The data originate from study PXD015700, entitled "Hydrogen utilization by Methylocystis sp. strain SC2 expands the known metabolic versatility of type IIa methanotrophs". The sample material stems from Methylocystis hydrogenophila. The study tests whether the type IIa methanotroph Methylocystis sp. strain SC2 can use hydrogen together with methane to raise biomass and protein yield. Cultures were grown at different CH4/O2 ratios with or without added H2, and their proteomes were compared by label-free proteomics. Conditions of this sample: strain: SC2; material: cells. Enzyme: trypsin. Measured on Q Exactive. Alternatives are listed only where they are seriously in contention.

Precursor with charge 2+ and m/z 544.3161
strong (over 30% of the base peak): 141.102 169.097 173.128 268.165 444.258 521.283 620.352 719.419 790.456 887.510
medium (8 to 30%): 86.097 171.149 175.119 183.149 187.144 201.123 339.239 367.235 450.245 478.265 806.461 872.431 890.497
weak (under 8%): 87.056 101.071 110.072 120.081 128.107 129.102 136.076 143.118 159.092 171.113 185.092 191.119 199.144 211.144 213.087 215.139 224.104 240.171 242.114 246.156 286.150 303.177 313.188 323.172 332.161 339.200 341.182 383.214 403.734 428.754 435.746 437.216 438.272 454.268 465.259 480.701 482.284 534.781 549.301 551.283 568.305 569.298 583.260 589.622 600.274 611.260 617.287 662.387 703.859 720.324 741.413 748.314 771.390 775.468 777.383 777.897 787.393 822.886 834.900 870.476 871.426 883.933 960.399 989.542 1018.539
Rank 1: SIPAVVAFQR (99%)
Chemical formula: C50H82N14O13
Explained intensity: 79%
Cleavages seen: 8 of 9
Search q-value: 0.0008
Labelled peaks:
immonium L/I 86.097
immonium Q 101.071
immonium F 120.081
int PA-CO 141.102
int AV-CO 143.118
int PA 169.097
int AV 171.113
int VV-CO 171.149
a2 173.128
y1 175.119
int IP-CO 183.149
int VV 199.144
b2 201.123
int IP 211.144
int PAV 268.165
y2-NH3 286.150
y2 303.177
int PAVV 367.235
y8-NH3++ 435.746
int PAVVA 438.272
y8++ 444.258
y3 450.245
y4 521.283
y5 620.352
y6 719.419
y7 790.456
y8-NH3 870.476
y8 887.510